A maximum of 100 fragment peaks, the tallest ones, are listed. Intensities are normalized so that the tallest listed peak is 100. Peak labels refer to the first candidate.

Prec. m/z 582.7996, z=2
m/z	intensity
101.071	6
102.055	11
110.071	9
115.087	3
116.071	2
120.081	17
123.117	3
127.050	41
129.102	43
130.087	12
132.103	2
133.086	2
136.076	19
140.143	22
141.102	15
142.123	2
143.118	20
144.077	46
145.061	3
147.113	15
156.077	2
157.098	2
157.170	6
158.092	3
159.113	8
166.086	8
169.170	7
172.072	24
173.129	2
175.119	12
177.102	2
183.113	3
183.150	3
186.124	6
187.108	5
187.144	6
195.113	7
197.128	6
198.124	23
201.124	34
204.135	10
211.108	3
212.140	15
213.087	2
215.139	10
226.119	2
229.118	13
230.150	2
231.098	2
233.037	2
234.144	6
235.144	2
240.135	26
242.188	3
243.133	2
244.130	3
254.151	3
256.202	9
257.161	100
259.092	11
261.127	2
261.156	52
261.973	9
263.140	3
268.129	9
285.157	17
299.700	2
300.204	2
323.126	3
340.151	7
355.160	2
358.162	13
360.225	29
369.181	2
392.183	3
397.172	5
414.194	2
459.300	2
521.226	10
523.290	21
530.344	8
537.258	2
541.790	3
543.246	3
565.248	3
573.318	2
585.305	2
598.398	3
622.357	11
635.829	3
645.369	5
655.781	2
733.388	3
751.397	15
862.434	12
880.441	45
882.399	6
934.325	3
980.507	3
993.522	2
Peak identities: 147.113 y1 +K, 204.135 y2 +G, 261.156 y3 +G, 360.225 y4 +V, 523.290 y5 +Y, 622.357 y6 +V, 751.397 y7 +E, 880.441 y8 +E, 993.522 y9 +I, 172.072 b1 +[Carbamidomethyl]-N, 285.157 b2 +I, 414.194 b3 +E, 543.246 b4 +E, 129.102 y1-H2O, 130.087 y1-NH3, 186.124 y2-H2O, 187.108 y2-NH3, 244.130 y3-NH3, 733.388 y7-H2O, 862.434 y8-H2O, 268.129 b2-NH3, 397.172 b3-NH3, 144.077 a1, 257.161 a2, 157.098 int(VG), 201.124 int(EV-CO), 211.108 int(EV-H2O), 215.139 int(IE-CO), 229.118 int(EV), 231.098 int(EE-CO), 235.144 int(VY-CO), 243.133 int(IE), 259.092 int(EE), 263.140 int(VY), 340.151 int(EEV-H2O), 358.162 int(EEV), 392.183 int(EVY), 521.226 int(EEVY), 102.055 imm E, 136.076 imm Y
Putative peptide: [Carbamidomethyl]-NIEEVYVGGK, probability 0.85
Modified residues: carbamidomethylation on the N-terminus | Share of listed intensity explained: 62% | From protein: Guanine deaminase (GDA, Q9Y2T3) | Residues: 436-445 | Taxon: Homo sapiens | Order not shown by the fragments: none

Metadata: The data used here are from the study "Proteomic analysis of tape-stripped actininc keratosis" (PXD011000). Sample origin: Homo sapiens. Experimental condition: material: skin stratum corneum (tape strip); clinical group: normal skin. Protein cleavage by trypsin. How were the spectra acquired? On Q Exactive, using HCD.